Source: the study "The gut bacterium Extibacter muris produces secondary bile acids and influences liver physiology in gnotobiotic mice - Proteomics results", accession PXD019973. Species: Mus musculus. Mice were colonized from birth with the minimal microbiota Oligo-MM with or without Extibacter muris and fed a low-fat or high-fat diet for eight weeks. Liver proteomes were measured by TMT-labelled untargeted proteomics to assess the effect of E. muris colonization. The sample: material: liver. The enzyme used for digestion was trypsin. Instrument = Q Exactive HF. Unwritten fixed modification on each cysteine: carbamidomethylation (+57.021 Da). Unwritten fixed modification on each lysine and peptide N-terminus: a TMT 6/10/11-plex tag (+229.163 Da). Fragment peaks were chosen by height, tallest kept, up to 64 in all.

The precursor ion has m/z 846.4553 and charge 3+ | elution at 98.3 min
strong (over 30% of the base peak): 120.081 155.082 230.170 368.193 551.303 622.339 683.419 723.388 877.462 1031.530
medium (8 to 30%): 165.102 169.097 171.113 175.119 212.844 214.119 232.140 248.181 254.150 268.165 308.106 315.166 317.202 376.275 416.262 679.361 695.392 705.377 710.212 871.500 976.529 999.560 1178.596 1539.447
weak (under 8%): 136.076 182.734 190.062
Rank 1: SSFATPGVNVGLFCSTPAVALGR
Reliability: 99%
Other candidates: none
PTMs: only the fixed ones
Monoisotopic mass: 2536.3311 Da
Explained intensity: 85%
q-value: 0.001
Organism: Mus musculus
Neutral mass: 2536.344 Da
Order not shown by the fragments: S2-F3, P6-G7, N9-L12, S15-T16, P17-V19, A20-L21
Ions assigned: y1 +R (175.12), y2 +G (232.14), y4 +AL (416.26), y7 +PAV (683.42), y9 +ST (871.50), y10 +C (1031.53), y11 +F (1178.60), b1 +S (317.20), b3 +SF (551.30), b4 +A (622.34), b5 +T (723.39), b7 +PG (877.46), b8 +V (976.53), b5-H2O (705.38), a5 (695.39), internal PG (155.08), internal PA (169.10), internal GL (171.11), internal VN (214.12), internal PGV (254.15), internal PAV (268.17), internal FC (308.11), internal PGVN (368.19), imm. F (120.08), intact tag (230.17)